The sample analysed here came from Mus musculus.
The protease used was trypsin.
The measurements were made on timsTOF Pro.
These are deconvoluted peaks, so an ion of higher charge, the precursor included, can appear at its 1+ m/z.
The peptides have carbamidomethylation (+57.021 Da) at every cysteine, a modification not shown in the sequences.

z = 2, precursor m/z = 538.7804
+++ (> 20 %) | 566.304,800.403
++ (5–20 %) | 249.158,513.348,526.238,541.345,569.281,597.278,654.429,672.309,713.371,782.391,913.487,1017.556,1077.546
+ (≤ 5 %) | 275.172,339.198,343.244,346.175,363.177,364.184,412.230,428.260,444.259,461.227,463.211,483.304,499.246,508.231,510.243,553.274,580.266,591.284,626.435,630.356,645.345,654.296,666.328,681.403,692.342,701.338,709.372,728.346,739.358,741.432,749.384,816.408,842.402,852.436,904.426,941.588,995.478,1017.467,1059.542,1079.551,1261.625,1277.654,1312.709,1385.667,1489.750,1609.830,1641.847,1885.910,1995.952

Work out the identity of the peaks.
y8 (800.403), y6 (566.304), y7 (713.371), y9 (913.487), a2 (249.158), y8-18 (782.391), b3 (364.184), b3-18 (346.175), int. GPHA (363.177), y4 (412.230), y3 (275.172)

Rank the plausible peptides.
YISFGPHAGK
Estimated confidence: confident, 99%

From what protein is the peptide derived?
Large ribosomal subunit protein eL14 (Rpl14, Q9CR57), residues 14 to 23 (shared; other genes: 1).

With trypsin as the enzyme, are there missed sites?
No.

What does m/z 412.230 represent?
The ion observed at m/z 412.230 is y4. It represents the last 4 residues (HAGK), charge 1+.

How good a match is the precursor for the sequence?
The calculated m/z equals 538.7798; accordingly, the error equals +1.1 ppm.